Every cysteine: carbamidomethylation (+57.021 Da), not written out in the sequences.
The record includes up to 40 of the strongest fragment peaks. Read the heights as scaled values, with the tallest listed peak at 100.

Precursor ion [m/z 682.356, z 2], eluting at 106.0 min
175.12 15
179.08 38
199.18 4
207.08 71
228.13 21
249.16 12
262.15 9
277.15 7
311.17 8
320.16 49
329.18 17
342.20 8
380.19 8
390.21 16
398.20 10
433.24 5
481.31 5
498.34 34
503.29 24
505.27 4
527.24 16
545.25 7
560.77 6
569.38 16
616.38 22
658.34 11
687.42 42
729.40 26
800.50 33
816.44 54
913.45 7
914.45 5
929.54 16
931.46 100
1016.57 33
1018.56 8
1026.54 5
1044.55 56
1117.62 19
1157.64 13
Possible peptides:
1. (carb)-YLLDSCAPLLR [99%]
PTMs: carbamylation on the N-terminus
Calculated monoisotopic mass: 1362.6966 Da
Intensity explained: 59%
Measured neutral mass: 1362.697 Da
Residues whose order the peaks leave open: P8-L10
Ions assigned:
| m/z | ion |
|---|---|
| 175.12 | y1 |
| 498.34 | y4 |
| 569.38 | y5 |
| 729.40 | y6 |
| 816.44 | y7 |
| 931.46 | y8 |
| 1044.55 | y9 |
| 1157.64 | y10 |
| 207.08 | b1 |
| 320.16 | b2 |
| 433.24 | b3 |
| 481.31 | y4-17 |
| 913.45 | y8-18 |
| 914.45 | y8-17 |
| 1026.54 | y9-18 |
| 179.08 | a1 |
| 342.20 | int. LLD |

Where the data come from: The biological material was derived from Homo sapiens. The sample: strain: NB4; material: cells; medium: RPMI-1640; method: label-free nanoLC-MS/MS, Q Exactive, Top10 HCD. The peptides result from digestion with trypsin. Fragment ions were generated by HCD.